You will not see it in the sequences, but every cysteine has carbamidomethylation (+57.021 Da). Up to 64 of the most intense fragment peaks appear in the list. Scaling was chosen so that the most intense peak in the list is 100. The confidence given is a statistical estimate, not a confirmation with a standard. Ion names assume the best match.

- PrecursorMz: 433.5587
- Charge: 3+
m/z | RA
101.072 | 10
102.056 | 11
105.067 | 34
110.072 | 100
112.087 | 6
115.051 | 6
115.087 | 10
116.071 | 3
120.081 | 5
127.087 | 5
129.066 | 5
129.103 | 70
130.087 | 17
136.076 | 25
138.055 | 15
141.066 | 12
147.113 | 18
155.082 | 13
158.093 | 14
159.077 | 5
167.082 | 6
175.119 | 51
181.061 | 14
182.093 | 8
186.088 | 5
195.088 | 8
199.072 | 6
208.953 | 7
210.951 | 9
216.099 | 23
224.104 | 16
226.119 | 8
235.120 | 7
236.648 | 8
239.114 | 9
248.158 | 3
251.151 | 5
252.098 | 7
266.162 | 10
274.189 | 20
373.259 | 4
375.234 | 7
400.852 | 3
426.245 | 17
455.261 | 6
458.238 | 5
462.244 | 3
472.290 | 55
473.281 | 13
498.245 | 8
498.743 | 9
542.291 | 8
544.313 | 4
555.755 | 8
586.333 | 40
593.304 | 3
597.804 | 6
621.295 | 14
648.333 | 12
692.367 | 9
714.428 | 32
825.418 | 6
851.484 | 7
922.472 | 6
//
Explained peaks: y_1+ +R 175.119, y_3+ +SL 375.234, y_4+ +P 472.290, y_4++ 236.648, y_5+ +N 586.333, y_6+ +K 714.428, y_7+ +H 851.484, y_7++ 426.245, y_9++ +MT 542.291, b_2+ +SQ 216.099, y_1-NH3+ 158.093, y_4-NH3+ 455.261, y_10-NH3++ 597.804, b_2-NH3+ 199.072, internal-TH 239.114, internal-HK 266.162, immonium Q 101.072, immonium H 110.072, immonium R-NH3 112.087
Candidates, best first: {"SQMTHKNPSLR": "very strong, 99%"}
Elemental formula: C53H91N19O17S | Calculated mass: 1297.6561 Da | Mass error: -1.4 ppm | Matched intensity: 46% | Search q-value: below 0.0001 | Protein's organism: Neurospora crassa

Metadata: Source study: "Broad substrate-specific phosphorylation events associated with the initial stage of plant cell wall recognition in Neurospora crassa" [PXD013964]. The sample is from Neurospora crassa. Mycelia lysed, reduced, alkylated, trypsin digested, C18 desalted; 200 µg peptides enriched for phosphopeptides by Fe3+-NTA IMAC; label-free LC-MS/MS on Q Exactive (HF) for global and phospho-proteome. Experimental condition: strain: FGSC 2489; genotype: wild type; medium: Vogel's salts, pre-grown on 2% sucrose; treatment: D-xylose; dose: 2 mM; time: 2 minute. Digestion protease: trypsin.